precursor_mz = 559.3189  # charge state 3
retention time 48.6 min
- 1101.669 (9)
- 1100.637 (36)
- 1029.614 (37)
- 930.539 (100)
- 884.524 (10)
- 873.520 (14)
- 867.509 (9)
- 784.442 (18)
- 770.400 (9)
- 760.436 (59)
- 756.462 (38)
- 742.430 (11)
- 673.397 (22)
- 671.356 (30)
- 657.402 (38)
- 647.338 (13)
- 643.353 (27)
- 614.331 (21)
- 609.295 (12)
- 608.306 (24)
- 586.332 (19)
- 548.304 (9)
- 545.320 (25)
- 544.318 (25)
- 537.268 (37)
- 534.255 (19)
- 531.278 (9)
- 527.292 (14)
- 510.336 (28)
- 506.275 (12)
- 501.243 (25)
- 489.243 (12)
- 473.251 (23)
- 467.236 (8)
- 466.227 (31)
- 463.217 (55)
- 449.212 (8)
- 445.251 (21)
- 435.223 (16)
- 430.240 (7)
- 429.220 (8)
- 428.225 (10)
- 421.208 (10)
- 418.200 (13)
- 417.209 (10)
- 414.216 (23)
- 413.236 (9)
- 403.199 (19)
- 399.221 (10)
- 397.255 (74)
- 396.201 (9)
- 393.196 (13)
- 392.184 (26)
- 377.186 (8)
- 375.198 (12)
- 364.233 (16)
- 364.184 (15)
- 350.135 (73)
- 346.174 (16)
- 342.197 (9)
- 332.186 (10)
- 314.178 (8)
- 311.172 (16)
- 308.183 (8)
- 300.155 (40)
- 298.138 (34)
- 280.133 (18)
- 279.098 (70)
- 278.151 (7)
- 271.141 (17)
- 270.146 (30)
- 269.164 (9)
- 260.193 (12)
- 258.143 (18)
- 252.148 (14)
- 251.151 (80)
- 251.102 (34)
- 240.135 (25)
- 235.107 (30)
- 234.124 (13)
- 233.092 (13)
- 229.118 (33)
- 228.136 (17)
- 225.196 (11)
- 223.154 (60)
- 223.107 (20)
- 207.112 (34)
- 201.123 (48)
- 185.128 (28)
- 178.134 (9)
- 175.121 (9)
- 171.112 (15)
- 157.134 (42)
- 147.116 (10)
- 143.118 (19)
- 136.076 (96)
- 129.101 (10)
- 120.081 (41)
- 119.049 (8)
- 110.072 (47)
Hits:
1) LAYDIAVGLSYLHLK - 0.99
Calculated mass: 1674.9345 Da
Error: +0.2 ppm
Intensity explained: 42%
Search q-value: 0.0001
Protein: dual-specificity kinase (TESK2, G1ST43)
Taxon: Oryctolagus cuniculus
Fragment assignments:
930.539 → y8
136.076 → Y immonium
397.255 → y3
350.135 → internal AYD
760.436 → y6
463.217 → b4
110.072 → H immonium
157.134 → a2
300.155 → internal DIA
1029.614 → y9
1100.637 → y10
510.336 → y4
185.128 → b2
392.184 → internal YDI
240.135 → internal GLS-H2O
501.243 → internal SYLH
414.216 → internal YLH
673.397 → y5
258.143 → internal GLS
364.233 → internal LHL
435.223 → a4
346.174 → internal LSY-H2O
364.184 → internal LSY
873.520 → y7
647.338 → b6
260.193 → y2
742.430 → y6-H2O
129.101 → y1-H2O
399.221 → internal DIAV
421.208 → internal GLSY

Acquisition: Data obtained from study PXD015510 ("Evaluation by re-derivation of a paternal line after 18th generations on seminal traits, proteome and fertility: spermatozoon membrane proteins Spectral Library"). Sample organism: Oryctolagus cuniculus cuniculus. Sample conditions: strain: paternal line R; material: spermatozoa. Digestion enzyme: trypsin. Data were collected on TripleTOF 5600.